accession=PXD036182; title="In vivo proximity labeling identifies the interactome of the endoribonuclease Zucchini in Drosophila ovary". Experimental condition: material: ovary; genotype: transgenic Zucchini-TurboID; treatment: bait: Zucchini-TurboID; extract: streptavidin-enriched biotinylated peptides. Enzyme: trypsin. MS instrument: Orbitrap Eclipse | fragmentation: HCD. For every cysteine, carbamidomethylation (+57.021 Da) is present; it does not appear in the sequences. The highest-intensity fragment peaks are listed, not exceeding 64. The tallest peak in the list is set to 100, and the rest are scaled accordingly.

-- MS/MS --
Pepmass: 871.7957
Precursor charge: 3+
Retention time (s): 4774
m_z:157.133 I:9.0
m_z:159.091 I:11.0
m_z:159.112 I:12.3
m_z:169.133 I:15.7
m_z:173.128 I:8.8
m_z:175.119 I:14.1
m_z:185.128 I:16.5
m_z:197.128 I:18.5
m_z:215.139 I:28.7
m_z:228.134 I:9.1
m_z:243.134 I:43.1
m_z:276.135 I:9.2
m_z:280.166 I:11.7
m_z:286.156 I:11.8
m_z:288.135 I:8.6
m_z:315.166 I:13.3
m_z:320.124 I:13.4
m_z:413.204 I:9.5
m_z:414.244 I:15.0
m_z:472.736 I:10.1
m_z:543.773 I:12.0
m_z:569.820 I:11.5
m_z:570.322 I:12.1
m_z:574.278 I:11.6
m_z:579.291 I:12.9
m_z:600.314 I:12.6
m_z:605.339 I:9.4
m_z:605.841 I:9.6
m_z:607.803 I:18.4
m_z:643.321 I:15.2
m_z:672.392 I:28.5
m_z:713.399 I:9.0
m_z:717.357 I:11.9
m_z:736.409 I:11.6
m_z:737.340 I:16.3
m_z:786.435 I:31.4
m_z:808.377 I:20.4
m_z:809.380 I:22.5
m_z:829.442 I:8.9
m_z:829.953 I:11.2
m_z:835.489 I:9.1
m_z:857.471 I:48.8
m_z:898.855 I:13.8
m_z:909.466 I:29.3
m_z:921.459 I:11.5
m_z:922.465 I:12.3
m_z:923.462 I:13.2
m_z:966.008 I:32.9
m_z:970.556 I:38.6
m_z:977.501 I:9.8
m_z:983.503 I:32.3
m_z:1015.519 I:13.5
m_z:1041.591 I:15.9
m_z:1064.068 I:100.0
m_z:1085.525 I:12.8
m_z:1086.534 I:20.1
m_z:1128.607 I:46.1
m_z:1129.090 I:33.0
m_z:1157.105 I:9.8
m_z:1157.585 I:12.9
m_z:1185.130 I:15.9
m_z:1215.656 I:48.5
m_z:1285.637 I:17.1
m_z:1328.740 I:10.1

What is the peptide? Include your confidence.
VWSNILCAAAAGAISSAIANPTDVLK
Confidence in the match: 99%

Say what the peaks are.
1064.068 = y22(2+), 857.471 = y8, 1215.656 = y12, 970.556 = y9, 786.435 = y7, 672.392 = y6, 1086.534 = b10, 1285.637 = b13, 1041.591 = y10, 315.166 = int SNI, 1157.585 = b11, 600.314 = b5, 286.156 = b2, 159.091 = imm W, 1328.740 = y13, 413.204 = int PTDV, 713.399 = b6

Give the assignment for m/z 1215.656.
m/z 1215.656 = y12; the last 12 residues (SSAIANPTDVLK), charge 1+.